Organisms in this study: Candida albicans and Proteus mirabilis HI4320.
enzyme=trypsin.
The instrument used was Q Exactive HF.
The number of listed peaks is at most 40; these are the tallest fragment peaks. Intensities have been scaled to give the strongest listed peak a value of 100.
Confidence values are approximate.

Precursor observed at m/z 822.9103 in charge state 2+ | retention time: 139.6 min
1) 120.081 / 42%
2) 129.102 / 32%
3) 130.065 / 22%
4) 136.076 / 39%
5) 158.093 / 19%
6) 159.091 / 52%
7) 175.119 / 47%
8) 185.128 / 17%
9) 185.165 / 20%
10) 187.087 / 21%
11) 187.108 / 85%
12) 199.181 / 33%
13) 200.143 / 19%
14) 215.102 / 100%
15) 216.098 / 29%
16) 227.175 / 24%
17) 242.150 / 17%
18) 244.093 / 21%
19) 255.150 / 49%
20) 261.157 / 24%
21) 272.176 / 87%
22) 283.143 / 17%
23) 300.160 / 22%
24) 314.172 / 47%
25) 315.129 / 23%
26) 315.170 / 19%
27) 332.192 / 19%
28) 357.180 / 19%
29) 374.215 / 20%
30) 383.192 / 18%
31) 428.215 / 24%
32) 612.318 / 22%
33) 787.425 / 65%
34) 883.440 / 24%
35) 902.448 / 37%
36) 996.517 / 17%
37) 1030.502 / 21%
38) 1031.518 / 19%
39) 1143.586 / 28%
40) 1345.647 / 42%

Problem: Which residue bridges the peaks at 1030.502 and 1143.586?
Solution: That is a gap of 113.084, so it matches leucine or isoleucine (L/I) (residue mass 113.084).

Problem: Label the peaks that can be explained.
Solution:
y1	175.119
y3	374.215
y7	787.425
y8	902.448
y9	1030.502
y10	1143.586
y12	1345.647
y1-17	158.093
a2	272.176
internal DLQ	357.180
Imm-W	159.091

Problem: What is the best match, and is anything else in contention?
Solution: WISDLQN[+0.9840]GGWLAQR, confident, 99%

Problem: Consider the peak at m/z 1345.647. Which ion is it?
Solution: m/z: 1345.647 | Ion: y12 | Description: the last 12 residues (SDLQNGGWLAQR), charge 1+

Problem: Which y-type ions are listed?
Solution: y1, y3, y7, y8, y9, y10 and y12.

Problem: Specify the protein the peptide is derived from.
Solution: DNA polymerase I (polA, B4EZ66, Proteus mirabilis), residues 287 to 300.

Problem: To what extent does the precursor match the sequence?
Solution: Error in ppm: +0.3 (calculated m/z 822.9101).